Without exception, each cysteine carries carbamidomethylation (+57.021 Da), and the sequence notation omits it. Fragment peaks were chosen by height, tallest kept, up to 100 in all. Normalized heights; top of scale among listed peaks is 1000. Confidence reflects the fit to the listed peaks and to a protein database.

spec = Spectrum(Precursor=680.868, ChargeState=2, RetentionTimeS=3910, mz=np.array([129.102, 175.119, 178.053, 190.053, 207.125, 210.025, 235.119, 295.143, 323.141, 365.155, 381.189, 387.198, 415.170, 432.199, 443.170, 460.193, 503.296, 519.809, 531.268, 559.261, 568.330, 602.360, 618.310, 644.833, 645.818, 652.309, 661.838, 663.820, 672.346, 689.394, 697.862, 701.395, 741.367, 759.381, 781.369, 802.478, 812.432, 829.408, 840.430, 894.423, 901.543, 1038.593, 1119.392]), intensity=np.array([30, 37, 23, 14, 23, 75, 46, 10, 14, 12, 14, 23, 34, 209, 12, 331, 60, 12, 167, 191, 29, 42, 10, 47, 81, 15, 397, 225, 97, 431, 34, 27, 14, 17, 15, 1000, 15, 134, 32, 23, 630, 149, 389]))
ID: [Gln->pyro-Glu]-QNPHVISVVTQR, 0.99
Modifications: cyclisation to pyroglutamate on the N-terminus
Chemical formula: C59H97N19O18
Calculated mass: 1359.7259 Da
Protein match: AB hydrolase-1 domain-containing protein (CHLRE_12g489200v5, A0A2K3D289)
Position in protein: 525-536
Protein's organism: Chlamydomonas reinhardtii
Observed mass: 1359.721 Da
Matched peaks: 175.12 y1 | 207.13 internal PH-CO | 235.12 internal PH | 295.14 a3 | 323.14 b3 | 387.20 y3-NH3 | 432.20 a4 | 443.17 b4-NH3 | 460.19 b4 | 503.30 y4 | 519.81 y9^2+ | 531.27 a5 | 559.26 b5 | 568.33 y10^2+ | 602.36 y5 | 672.35 b6 | 689.39 y6 | 741.37 b7-H2O | 759.38 b7 | 802.48 y7 | 840.43 b8-H2O | 901.54 y8 | 1038.59 y9

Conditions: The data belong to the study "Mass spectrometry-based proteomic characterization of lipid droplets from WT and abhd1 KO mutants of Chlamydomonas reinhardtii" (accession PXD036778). Organism of origin: Chlamydomonas reinhardtii. Digest: trypsin. Instrument of acquisition: Q Exactive HF.